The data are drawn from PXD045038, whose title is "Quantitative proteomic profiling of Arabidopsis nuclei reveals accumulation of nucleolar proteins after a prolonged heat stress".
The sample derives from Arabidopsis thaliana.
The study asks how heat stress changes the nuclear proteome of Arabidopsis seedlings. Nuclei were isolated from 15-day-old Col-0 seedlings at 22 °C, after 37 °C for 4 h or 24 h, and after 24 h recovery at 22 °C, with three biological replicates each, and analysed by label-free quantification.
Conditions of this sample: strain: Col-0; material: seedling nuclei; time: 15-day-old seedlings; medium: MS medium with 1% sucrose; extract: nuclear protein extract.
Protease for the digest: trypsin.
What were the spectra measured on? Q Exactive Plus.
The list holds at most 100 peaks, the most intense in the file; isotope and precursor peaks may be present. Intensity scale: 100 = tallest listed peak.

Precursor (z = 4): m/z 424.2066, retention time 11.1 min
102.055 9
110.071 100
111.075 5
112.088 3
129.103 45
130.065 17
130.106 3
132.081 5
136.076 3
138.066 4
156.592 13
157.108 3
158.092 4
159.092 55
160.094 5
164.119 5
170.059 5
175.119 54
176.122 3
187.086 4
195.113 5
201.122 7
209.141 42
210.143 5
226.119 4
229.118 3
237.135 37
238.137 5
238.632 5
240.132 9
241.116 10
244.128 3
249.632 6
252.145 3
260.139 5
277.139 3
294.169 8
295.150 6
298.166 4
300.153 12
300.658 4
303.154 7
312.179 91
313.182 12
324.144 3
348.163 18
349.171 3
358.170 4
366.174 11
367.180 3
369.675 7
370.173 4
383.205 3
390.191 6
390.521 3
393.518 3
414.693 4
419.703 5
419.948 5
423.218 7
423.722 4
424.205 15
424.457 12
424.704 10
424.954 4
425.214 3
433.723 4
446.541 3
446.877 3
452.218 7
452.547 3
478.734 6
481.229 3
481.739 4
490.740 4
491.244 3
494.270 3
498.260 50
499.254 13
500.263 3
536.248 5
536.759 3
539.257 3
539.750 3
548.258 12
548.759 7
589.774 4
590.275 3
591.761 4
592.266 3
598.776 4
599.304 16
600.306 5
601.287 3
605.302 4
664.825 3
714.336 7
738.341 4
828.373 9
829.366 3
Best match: HVEKEDKNDTWHR
Assignment confidence: high
Mods: none
Molecular formula: C72H108N24O24
Precursor mass error: +0.3 ppm
Matched intensity: 80%
Cleavages seen: 11 of 12
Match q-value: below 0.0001
Measured neutral mass: 1692.797 Da
Identified fragments: immonium H at 110.071, y2 at 312.179, immonium W at 159.092, y1 at 175.119, y3 at 498.260, a2 at 209.141, b2 at 237.135, b3-H2O at 348.163, y4 at 599.304, p^4 at 424.205, y2^2 at 156.592, y2 isotope at 313.182, b9^2 at 548.258, y4^2 at 300.153, p^4 isotope at 424.457, b3 at 366.174, p^4 2nd isotope at 424.704, y3-NH3^2 at 241.116, immonium E at 102.055, y6 at 828.373, y2-H2O at 294.169, b5-H2O^2 at 303.154, b9^2 isotope at 548.759, b6^2 at 369.675, y5 at 714.336, VE-CO internal at 201.122, y7^2 at 478.734, y2-NH3 at 295.150, y3^2 at 249.632, a2 isotope at 210.143, p-NH3^4 at 419.948, b2 isotope at 238.137, y8^2 at 536.248, immonium H isotope at 111.075, y4 isotope at 600.306, b4-H2O^2 at 238.632, p-H2O^4 at 419.703, immonium W isotope at 160.094, b10^2 at 598.776, b5-H2O at 605.302, y6^2 at 414.693, b7^2 at 433.723, b8-H2O^2 at 481.739, y1-NH3 at 158.092, b10-H2O^2 at 589.774, y9-H2O^2 at 591.761, y4^2 isotope at 300.658, b6 at 738.341, p^4 3rd isotope at 424.954, DKN internal at 358.170, b6^2 isotope at 370.173, b8^2 at 490.740, DK internal at 244.128, WH internal at 324.144, b8^2 isotope at 491.244, b9-H2O^2 at 539.257, VE internal at 229.118, y9-H2O^2 isotope at 592.266, y3-NH3 at 481.229, b10-H2O^2 isotope at 590.275, b9-NH3^2 at 539.750, y1-H2O at 157.108, immonium R-NH3 at 112.088, y1 isotope at 176.122, b3 isotope at 367.180, b4 at 494.270, y10^2 at 664.825